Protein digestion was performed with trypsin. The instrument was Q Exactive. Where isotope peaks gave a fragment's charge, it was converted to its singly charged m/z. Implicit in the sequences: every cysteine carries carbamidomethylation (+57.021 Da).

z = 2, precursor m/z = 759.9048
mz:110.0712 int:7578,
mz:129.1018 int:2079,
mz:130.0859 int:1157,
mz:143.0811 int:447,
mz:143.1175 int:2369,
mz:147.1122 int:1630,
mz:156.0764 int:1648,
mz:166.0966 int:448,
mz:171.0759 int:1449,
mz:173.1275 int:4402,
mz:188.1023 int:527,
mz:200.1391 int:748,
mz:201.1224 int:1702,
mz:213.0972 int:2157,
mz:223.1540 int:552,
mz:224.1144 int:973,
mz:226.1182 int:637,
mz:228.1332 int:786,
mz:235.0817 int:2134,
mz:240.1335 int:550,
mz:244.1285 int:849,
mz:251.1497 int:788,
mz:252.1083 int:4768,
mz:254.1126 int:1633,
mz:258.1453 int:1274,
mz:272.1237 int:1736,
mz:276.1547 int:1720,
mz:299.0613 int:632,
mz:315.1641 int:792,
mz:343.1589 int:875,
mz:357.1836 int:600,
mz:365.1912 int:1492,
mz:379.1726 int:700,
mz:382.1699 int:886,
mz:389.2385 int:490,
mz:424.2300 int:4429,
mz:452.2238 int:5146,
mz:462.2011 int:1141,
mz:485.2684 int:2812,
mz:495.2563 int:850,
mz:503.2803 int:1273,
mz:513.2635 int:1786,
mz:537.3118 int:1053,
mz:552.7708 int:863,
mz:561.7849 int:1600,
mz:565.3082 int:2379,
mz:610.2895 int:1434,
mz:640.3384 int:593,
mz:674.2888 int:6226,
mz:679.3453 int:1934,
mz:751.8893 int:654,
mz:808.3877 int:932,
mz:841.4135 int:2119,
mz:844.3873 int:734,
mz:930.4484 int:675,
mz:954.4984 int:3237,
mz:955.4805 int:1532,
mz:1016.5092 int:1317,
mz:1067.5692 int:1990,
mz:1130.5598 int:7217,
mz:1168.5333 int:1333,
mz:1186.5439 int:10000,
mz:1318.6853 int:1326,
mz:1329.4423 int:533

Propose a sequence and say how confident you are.
TVNHILSNHNIEK 99%

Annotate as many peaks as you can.
110.0712 -> immonium H | 129.1018 -> y(1)-H2O | 130.0859 -> y(1)-NH3 | 147.1122 -> y(1) | 173.1275 -> a(2) | 200.1391 -> int NI-CO | 201.1224 -> b(2) | 223.1540 -> int HI-CO | 224.1144 -> int NH-CO | 228.1332 -> int NI | 251.1497 -> int HI | 252.1083 -> int NH | 258.1453 -> y(2)-H2O | 276.1547 -> y(2) | 315.1641 -> b(3) | 365.1912 -> int NHI | 389.2385 -> y(3) | 424.2300 -> a(4) | 452.2238 -> b(4) | 485.2684 -> y(4)-H2O | 503.2803 -> y(4) | 537.3118 -> a(5) | 565.3082 -> b(5) | 640.3384 -> y(5) | 841.4135 -> y(7) | 954.4984 -> y(8) | 1067.5692 -> y(9) | 1130.5598 -> b(10) | 1318.6853 -> y(11)